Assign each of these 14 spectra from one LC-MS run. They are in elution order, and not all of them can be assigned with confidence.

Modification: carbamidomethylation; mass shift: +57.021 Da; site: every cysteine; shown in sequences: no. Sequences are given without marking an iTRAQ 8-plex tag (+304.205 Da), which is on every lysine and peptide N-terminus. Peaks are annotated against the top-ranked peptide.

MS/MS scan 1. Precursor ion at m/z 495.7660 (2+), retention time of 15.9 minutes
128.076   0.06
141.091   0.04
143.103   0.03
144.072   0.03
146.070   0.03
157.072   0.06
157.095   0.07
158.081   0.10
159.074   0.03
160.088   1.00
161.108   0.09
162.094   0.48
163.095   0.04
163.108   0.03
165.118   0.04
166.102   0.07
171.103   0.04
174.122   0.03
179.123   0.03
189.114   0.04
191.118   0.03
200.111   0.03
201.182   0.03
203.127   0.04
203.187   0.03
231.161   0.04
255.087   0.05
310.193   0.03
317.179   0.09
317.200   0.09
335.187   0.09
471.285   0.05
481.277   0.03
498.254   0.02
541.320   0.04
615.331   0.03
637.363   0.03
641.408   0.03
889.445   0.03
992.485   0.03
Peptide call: not identified
Precursor neutral mass: 989.517 Da

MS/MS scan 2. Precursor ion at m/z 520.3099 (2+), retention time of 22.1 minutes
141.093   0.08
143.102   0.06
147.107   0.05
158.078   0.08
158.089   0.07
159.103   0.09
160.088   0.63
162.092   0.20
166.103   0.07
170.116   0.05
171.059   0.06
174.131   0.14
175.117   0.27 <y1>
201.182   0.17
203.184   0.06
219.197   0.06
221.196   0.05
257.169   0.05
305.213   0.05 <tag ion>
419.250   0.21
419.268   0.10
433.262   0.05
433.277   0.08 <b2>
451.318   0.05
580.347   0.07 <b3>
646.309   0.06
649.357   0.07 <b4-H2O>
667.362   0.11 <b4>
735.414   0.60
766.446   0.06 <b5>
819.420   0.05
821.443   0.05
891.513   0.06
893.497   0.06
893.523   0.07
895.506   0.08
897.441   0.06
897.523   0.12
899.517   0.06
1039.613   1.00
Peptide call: GAFSVVR - fairly high, 90%
PTMs: only the fixed ones | Intensity explained: 13% | Bonds covered: 5 of 6 | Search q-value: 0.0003 | Precursor neutral mass: 1038.605 Da

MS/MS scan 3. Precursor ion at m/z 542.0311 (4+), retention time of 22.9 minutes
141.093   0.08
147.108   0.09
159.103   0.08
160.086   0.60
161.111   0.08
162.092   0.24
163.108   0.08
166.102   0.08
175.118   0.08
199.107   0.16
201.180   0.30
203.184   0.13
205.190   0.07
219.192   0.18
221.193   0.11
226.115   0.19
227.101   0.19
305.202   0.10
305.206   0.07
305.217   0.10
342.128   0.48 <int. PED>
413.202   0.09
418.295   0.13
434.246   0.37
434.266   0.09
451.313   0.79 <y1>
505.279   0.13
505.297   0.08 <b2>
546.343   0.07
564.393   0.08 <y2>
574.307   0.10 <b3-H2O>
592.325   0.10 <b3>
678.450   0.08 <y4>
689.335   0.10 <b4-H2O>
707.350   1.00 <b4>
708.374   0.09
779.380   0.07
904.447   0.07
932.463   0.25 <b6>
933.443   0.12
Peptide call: EASDPQPEDVDGGLK - high, 99%
PTMs: only the fixed ones | Intensity explained: 42% | Bonds covered: 7 of 14 | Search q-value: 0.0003 | Precursor neutral mass: 2164.095 Da

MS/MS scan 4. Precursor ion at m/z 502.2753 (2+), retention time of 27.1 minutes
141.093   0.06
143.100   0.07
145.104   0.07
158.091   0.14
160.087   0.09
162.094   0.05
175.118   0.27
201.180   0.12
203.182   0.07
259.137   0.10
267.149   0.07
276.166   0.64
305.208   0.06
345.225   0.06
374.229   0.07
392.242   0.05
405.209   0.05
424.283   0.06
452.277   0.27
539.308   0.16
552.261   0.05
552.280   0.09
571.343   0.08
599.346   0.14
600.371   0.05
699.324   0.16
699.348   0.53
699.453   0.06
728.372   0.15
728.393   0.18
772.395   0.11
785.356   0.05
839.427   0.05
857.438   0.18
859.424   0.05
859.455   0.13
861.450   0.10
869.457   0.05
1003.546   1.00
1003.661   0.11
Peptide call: none found
Precursor neutral mass: 1002.536 Da

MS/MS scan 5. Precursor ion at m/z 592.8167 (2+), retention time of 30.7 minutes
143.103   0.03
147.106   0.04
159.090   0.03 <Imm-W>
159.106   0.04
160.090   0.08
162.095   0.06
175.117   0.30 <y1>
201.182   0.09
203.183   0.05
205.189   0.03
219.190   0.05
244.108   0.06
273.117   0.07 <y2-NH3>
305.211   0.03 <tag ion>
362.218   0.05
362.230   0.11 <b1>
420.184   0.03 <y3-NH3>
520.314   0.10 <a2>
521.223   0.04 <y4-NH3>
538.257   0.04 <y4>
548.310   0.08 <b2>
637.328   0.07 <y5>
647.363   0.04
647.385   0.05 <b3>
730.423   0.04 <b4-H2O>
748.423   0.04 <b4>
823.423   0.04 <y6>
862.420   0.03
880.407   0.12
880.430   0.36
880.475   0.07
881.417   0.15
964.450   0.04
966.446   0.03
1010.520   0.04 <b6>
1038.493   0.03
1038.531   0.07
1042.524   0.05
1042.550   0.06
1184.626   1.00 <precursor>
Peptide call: GWVTFDR - high, 99%
PTMs: only the fixed ones | Intensity explained: 57% | Bonds covered: 5 of 6 | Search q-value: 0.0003 | Precursor neutral mass: 1183.619 Da

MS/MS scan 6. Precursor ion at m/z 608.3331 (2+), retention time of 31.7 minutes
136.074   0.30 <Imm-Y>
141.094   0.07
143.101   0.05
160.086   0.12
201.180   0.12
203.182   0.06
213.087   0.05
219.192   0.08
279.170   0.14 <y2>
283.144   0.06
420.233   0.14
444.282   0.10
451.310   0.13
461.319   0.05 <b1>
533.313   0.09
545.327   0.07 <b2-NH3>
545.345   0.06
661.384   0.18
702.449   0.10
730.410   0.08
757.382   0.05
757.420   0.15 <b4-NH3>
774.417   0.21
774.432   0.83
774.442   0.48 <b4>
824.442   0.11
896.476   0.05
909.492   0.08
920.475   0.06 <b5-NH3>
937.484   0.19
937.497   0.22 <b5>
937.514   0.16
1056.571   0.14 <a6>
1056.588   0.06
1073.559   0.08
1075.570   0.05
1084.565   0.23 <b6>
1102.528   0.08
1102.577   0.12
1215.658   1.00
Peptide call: RTPDYFL - fairly high, 95%
PTMs: only the fixed ones | Intensity explained: 29% | Bonds covered: 4 of 6 | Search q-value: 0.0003 | Precursor neutral mass: 1214.652 Da

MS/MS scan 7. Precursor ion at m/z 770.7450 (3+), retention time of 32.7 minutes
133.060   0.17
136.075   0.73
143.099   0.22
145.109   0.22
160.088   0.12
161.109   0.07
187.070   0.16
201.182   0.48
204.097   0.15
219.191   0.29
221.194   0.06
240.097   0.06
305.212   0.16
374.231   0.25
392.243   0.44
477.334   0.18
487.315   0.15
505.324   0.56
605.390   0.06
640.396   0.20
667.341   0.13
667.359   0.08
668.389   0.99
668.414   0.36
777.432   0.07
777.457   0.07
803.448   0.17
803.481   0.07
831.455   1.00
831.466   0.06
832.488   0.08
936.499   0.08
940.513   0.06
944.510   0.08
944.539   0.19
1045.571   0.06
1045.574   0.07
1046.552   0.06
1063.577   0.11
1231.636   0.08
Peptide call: unassigned
Precursor neutral mass: 2309.213 Da

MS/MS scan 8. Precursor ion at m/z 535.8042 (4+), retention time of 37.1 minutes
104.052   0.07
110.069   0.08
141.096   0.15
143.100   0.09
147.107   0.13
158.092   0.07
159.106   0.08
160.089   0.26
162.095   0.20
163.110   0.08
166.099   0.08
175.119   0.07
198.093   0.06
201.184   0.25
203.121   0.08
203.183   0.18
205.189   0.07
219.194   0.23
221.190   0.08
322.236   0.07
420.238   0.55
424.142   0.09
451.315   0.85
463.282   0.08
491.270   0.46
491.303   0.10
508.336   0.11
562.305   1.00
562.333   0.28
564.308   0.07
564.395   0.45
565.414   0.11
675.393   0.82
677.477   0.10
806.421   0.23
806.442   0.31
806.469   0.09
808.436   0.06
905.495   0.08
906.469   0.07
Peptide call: unknown
Precursor neutral mass: 2139.188 Da

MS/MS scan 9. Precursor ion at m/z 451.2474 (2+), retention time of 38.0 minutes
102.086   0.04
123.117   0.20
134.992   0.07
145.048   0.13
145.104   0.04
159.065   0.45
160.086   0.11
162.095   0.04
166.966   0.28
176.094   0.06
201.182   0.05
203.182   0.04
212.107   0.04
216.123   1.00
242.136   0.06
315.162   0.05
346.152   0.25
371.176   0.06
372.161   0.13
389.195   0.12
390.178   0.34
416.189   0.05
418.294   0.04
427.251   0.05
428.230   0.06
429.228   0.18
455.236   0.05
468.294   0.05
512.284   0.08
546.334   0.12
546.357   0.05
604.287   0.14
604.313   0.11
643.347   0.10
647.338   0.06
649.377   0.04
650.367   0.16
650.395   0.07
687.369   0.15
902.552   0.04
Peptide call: no confident match
Precursor neutral mass: 900.480 Da

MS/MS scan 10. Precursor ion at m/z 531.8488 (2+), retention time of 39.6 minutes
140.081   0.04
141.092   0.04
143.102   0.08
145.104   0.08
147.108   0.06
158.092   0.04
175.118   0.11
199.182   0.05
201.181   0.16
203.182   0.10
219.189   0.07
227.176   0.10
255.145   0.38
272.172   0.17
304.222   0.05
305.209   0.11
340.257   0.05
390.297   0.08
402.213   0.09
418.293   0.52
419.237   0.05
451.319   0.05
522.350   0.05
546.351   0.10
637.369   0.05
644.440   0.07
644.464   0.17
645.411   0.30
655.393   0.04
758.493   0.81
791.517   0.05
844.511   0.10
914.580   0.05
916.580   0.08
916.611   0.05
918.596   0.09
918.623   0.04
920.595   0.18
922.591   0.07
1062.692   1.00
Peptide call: no peptide assigned
Precursor neutral mass: 1061.683 Da

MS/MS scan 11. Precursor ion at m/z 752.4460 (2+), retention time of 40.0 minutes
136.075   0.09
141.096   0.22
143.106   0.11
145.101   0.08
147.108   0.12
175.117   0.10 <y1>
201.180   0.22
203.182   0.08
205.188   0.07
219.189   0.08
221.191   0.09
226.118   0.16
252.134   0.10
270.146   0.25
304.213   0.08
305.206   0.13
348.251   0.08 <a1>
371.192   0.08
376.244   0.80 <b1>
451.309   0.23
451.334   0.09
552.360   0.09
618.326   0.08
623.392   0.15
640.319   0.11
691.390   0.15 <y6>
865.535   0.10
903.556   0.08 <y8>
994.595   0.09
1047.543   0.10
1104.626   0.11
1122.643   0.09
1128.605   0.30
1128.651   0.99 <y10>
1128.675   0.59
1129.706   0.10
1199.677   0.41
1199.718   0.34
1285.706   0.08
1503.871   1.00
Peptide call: APQLVGQFIAR - fairly high, 90%
PTMs: only the fixed ones | Intensity explained: 27% | Bonds covered: 4 of 10 | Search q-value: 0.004 | Precursor neutral mass: 1502.877 Da

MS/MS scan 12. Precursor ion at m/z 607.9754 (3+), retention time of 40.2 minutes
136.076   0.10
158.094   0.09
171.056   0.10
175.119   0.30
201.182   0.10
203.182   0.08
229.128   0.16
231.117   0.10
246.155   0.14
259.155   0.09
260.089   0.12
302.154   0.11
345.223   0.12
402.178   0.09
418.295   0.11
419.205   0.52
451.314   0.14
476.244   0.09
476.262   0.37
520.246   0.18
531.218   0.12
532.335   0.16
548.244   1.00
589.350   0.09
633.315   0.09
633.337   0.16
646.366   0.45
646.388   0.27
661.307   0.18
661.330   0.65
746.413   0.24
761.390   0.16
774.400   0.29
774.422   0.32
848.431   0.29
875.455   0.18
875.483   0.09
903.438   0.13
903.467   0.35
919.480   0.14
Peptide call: unidentified
Precursor neutral mass: 1820.904 Da

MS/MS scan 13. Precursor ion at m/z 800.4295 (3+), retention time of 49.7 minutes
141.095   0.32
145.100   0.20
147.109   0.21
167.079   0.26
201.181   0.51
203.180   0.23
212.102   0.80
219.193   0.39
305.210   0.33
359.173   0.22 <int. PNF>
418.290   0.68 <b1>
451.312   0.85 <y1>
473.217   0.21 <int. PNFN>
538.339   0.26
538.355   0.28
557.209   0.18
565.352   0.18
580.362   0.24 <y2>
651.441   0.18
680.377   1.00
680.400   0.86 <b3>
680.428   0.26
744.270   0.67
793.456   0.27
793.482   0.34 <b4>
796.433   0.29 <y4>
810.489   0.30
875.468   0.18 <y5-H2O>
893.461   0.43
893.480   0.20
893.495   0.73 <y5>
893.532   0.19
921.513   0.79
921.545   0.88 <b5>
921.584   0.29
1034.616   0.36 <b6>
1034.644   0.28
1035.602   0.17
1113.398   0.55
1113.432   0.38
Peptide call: IFDLQLPNFNPSEEK - high, 99%
PTMs: only the fixed ones | Intensity explained: 37% | Bonds covered: 9 of 14 | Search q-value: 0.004 | Precursor neutral mass: 2398.267 Da

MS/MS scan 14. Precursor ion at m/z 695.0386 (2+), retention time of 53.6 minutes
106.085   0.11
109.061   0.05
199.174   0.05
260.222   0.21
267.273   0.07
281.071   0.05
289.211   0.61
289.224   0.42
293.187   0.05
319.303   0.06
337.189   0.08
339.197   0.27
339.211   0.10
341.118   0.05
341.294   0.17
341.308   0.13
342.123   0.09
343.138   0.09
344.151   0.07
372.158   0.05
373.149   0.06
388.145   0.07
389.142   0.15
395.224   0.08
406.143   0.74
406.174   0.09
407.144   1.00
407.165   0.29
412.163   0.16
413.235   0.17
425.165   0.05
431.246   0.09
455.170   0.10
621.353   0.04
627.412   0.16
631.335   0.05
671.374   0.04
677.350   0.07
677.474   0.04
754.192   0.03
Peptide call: not identified
Precursor neutral mass: 1388.063 Da

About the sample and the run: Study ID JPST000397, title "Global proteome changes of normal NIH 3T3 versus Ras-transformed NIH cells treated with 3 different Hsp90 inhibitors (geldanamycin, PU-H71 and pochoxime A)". Organism(s): Mus musculus. Sample conditions: material: cultured fibroblast cells; time: 24 h treatment; medium: DMEM with 10% fetal bovine serum; mixed in run: normal NIH-3T3 and Ras-transformed NIH-3T3 cells treated with vehicle (DMSO), geldanamycin, PU-H71 or pochoxime A. Peptides were produced with trypsin as the protease. Instrument for these spectra: TripleTOF 5600.